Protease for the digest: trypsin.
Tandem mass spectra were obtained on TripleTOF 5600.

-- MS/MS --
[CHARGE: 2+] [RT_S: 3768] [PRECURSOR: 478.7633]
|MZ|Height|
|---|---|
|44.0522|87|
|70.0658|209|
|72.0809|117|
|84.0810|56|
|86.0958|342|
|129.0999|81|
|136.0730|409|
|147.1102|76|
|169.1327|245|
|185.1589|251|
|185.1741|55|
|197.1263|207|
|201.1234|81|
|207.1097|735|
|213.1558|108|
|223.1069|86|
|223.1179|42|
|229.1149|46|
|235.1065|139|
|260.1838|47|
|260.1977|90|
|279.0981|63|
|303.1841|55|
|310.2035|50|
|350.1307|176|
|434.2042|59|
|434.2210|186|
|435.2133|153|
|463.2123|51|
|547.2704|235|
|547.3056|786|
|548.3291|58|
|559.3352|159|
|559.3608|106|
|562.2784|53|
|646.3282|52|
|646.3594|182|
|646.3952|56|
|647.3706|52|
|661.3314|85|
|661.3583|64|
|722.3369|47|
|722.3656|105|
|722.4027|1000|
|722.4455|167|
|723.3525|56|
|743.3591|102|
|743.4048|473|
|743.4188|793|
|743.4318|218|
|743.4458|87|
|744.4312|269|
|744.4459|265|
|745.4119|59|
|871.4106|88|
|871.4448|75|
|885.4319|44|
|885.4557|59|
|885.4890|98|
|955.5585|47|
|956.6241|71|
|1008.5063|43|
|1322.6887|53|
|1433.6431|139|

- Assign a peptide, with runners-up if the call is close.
  AYYDAILK (99%)

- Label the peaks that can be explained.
  immonium K-NH3 = 84.0810, immonium L/I = 86.0958, y1-H2O = 129.0999, immonium Y = 136.0730, y1 = 147.1102, a2 = 207.1097, b2 = 235.1065, y2 = 260.1977, internal-YDA = 350.1307, y7-H2O(2+) = 434.2210, internal-YDAI = 463.2123, y5 = 559.3352, y6 = 722.4027, y7 = 885.4557

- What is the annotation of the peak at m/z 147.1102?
  m/z 147.1102 is assigned as y1, that is, the last residue (K), charge 1+.